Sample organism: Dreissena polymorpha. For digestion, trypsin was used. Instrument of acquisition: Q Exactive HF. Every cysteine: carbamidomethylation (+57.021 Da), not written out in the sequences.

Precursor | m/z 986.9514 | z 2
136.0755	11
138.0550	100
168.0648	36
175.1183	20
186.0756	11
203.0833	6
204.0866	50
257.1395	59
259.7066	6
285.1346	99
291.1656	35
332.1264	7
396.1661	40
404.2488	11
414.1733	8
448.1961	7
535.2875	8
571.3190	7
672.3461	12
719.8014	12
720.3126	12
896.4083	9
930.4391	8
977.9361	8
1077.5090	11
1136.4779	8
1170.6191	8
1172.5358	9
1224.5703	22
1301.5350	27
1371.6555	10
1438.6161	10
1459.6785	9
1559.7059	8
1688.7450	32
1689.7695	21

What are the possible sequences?
HFETSFFFEEHMISGK
Posterior probability: 0.99

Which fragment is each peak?
291.1656 is y3, 404.2488 is y4, 535.2875 is y5, 672.3461 is y6, 930.4391 is y8, 1077.5090 is y9, 1224.5703 is y10, 1371.6555 is y11, 1559.7059 is y13, 1688.7450 is y14, 285.1346 is b2, 414.1733 is b3, 896.4083 is b7, 1301.5350 is b10, 1438.6161 is b11, 719.8014 is b11++, 396.1661 is b3-H2O, 257.1395 is a2, 977.9361 is parent-H2O++

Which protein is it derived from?
Alpha-2-macroglobulin domain-containing protein (DPMN_187017, A0A9D4DPQ8), residues 370 to 385 (not unique: other genes encoding it, 1).

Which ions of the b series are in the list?
b2, b3, b7, b10 and b11.

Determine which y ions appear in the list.
y3, y4, y5, y6, y8, y9, y10, y11, y13 and y14.

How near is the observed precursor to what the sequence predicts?
The theoretical m/z is 986.9485, which gives an error of +2.9 ppm.